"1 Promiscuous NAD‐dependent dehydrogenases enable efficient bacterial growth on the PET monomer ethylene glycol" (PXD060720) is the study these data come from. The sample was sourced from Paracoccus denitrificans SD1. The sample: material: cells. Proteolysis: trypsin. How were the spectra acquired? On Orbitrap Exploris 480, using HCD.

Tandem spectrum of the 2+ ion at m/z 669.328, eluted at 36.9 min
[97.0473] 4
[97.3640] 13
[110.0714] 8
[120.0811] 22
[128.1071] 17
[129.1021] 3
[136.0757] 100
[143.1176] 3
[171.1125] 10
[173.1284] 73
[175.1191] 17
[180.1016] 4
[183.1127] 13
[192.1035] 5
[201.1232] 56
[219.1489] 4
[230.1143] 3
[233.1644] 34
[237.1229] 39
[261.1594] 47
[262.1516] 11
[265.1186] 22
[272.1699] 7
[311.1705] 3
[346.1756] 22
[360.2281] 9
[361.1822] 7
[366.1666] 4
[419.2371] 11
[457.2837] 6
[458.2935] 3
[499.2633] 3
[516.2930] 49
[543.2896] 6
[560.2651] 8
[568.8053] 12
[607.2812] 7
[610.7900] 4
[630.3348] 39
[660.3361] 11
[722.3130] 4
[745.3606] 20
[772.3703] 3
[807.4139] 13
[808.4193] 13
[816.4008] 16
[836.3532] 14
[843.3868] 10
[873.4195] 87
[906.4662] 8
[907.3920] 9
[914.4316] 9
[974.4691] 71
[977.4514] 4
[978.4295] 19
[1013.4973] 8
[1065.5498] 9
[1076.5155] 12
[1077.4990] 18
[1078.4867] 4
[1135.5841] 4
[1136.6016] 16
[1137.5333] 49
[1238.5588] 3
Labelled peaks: 175.12 [y1] | 419.24 [y3] | 516.29 [y4] | 630.33 [y5] | 745.36 [y6] | 816.40 [y7] | 873.42 [y8] | 974.47 [y9] | 1137.53 [y10] | 201.12 [b2] | 499.26 [y4-NH3] | 560.27 [y10-H2O^2+] | 610.79 [y11-H2O^2+] | 183.11 [b2-H2O] | 346.18 [b3-H2O] | 173.13 [a2] | 230.11 [int TGA] | 237.12 [int TY-CO] | 265.12 [int TY] | 366.17 [int TYT] | 120.08 [Imm-F] | 136.08 [Imm-Y]
Best candidate: VTYTGADNPPFR (near certain, 99%)
Mods: none; Monoisotopic mass: 1336.6412 Da; Backbone bonds with an ion: 9 of 11; Source protein: L-asparagine ABC transporter membrane protein / L-glutamine ABC transporter membrane protein / L-glutamate ABC transporter membrane protein / L-aspartate ABC transporter membrane protein (Pden_0794, A1B062); Location: 2-13; Species: Paracoccus denitrificans; Precursor neutral mass: 1336.641 Da; Order taken from the database: V1-T2, P10-F11